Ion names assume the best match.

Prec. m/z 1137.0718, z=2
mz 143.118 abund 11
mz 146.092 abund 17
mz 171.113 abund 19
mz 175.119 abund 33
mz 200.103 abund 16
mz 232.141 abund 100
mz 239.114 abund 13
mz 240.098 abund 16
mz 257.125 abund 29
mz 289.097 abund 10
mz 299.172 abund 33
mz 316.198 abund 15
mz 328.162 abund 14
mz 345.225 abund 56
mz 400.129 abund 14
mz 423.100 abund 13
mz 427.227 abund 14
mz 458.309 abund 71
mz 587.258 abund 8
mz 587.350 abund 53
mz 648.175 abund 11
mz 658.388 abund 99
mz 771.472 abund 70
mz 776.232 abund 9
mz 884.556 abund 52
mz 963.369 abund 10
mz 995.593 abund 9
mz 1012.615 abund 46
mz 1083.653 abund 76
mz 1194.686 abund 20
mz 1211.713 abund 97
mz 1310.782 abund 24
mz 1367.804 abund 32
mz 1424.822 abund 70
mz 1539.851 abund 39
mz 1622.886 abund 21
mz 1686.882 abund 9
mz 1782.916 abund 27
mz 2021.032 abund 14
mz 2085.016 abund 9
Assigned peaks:
| m/z | ion |
|---|---|
| 175.119 | y1 |
| 232.141 | y2 |
| 345.225 | y3 |
| 458.309 | y4 |
| 587.350 | y5 |
| 658.388 | y6 |
| 771.472 | y7 |
| 884.556 | y8 |
| 1012.615 | y9 |
| 1083.653 | y10 |
| 1211.713 | y11 |
| 1310.782 | y12 |
| 1367.804 | y13 |
| 1424.822 | y14 |
| 1539.851 | y15 |
| 1686.882 | y16 |
| 171.113 | b2 |
| 299.172 | b3 |
| 427.227 | b4 |
| 587.258 | b5 |
| 963.369 | b9 |
| 995.593 | y9-NH3 |
| 1194.686 | y11-NH3 |
| 1622.886 | y16-CH4SO |
| 1782.916 | y17-CH4SO |
| 2085.016 | y19-H2O |
| 143.118 | a2 |
| 200.103 | int(AQ) |
| 257.125 | int(QQ) |
| 289.097 | int(QC[Carbamidomethyl]) |
| 328.162 | int(AQQ) |
| 423.100 | int(C[Carbamidomethyl]M[Oxidation]D) |
Candidates, best first:
1) VAQQC[Carbamidomethyl]M[Oxidation]DGGVQAQLLAELLGR: firm
Formula: C94H161N29O32S2; Monoisotopic mass: 2272.1304 Da; Error: -0.6 ppm; Matched intensity: 92%; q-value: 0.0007; Precursor neutral mass: 2272.129 Da

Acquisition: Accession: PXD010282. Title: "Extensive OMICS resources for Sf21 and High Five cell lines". Organisms in this study: Spodoptera frugiperda and Trichoplusia ni. Recorded for this sample: strain: Sf21; material: cells; extract: tryptic peptides, high pH reversed-phase prefractionated; method: MaxQuant Andromeda peak list, HCD FTMS. Enzyme: trypsin. Multiply charged fragments may be listed at their singly charged m/z, since the data were charge-deconvoluted.